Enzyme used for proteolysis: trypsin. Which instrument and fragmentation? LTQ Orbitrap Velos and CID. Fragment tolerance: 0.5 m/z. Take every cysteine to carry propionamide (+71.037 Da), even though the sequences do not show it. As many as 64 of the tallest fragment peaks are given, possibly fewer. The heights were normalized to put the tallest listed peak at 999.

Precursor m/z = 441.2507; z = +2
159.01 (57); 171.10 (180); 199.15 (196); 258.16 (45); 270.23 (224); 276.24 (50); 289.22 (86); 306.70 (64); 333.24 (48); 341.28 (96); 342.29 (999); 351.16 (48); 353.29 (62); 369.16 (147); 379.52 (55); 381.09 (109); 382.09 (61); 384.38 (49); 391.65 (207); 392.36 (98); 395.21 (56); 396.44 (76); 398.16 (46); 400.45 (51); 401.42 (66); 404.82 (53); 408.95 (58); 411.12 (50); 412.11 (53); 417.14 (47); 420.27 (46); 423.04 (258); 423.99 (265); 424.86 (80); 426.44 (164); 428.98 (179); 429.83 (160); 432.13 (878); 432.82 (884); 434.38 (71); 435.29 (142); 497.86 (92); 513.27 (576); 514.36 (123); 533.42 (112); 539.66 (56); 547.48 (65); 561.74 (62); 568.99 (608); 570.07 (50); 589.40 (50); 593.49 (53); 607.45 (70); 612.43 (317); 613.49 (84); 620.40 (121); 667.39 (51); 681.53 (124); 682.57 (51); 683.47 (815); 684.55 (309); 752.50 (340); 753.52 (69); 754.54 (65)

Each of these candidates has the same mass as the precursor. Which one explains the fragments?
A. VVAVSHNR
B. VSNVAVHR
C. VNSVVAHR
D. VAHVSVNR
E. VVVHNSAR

Answer: A

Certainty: 0.99
Interpreted peaks:
289.22  y2
426.44  y3
513.27  y4
612.43  y5
683.47  y6
342.29  y6^2
199.15  b2
270.23  b3
369.16  b4
593.49  b6
171.10  a2
432.13  precursor-H2O^2
514.36  y4 iso1
613.49  y5 iso1
684.55  y6 iso1